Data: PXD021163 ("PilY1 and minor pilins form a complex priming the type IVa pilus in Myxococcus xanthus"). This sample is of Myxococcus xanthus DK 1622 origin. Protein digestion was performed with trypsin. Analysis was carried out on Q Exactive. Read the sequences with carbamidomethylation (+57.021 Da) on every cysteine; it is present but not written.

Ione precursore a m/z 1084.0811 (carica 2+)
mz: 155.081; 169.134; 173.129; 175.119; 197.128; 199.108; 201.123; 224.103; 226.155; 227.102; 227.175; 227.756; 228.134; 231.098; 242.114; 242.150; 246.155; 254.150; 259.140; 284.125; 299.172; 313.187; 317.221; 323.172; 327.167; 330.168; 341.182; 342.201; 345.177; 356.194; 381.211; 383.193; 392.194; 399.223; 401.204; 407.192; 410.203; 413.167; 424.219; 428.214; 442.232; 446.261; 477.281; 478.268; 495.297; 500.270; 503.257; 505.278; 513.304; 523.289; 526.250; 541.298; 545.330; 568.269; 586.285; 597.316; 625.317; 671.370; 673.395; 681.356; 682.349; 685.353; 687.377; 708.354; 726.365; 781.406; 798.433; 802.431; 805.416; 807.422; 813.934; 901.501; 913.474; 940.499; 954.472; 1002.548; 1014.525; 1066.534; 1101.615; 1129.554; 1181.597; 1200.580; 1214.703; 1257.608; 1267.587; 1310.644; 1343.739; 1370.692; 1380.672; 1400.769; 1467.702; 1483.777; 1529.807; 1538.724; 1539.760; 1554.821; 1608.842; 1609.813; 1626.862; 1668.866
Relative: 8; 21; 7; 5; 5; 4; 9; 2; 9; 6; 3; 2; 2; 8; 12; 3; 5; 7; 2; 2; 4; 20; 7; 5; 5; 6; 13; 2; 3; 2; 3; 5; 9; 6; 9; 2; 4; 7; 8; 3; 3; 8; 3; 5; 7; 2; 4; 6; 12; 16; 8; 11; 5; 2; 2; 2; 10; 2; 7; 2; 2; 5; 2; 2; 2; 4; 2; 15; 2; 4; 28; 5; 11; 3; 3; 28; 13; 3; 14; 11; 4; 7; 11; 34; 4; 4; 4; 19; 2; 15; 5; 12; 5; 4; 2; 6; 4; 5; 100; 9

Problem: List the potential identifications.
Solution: {"SLSGPVPEGELVTVEQVEGLK": "very high, 99%"}

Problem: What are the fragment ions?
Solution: GP internal at 155.081, PV-CO internal at 169.134, a2+ at 173.129, PV internal at 197.128, PE-CO internal at 199.108, b2+ at 201.123, SGP-H2O internal at 224.103, PE internal at 227.102, QV internal at 228.134, SGP internal at 242.114, GPV internal at 254.150, PEG internal at 284.125, y3+ at 317.221, b4-H2O+ at 327.167, TVE internal at 330.168, SGPV internal at 341.182, ELV internal at 342.201, b4+ at 345.177, VPEG internal at 383.193, GELV internal at 399.223, PEGE internal at 413.167, b5-H2O+ at 424.219, b5+ at 442.232, y4+ at 446.261, a6+ at 513.304, b6-H2O+ at 523.289, PEGEL internal at 526.250, b6+ at 541.298, y5+ at 545.330, PEGELV internal at 625.317, y6+ at 673.395, y7+ at 802.431, y15-NH3++ at 805.416, y15++ at 813.934, y8+ at 901.501, y18++ at 940.499, y9+ at 1002.548, b11+ at 1066.534, y10+ at 1101.615, y11+ at 1214.703, y12+ at 1343.739, y13+ at 1400.769, y14+ at 1529.807, y15-H2O+ at 1608.842, y15+ at 1626.862

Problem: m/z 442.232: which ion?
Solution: m/z 442.232 = b5+; the first 5 residues (SLSGP), charge 1+.

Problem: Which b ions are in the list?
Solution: b2, b4, b5, b6 and b11.